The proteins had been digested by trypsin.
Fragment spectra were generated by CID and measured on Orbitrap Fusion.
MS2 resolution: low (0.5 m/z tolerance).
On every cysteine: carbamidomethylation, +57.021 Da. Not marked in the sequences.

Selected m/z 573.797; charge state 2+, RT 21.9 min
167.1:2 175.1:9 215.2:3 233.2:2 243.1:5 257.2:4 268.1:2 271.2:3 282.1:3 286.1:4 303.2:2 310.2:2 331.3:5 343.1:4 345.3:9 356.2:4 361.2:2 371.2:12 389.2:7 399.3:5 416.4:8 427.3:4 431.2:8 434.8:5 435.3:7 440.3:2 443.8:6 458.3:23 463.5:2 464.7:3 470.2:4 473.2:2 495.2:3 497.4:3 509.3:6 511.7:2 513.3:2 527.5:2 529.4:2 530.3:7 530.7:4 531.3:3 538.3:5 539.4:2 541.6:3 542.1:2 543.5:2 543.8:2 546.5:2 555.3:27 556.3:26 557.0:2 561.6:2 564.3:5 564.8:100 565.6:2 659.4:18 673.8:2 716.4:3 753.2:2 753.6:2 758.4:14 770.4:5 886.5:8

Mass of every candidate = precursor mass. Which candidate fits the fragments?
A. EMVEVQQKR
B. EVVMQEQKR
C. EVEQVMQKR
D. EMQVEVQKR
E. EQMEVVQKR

Option D.

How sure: 99%
Peak identities: 175.1 y1, 243.1 b2-H2O, 286.1 y2-NH3, 303.2 y2, 361.2 a3, 371.2 b3-H2O, 389.2 b3, 431.2 y3, 443.8 y7 2+, 470.2 b4-H2O, 509.3 y8 2+, 530.3 y4, 564.8 prec-H2O 2+, 659.4 y5, 716.4 b6, 758.4 y6, 886.5 y7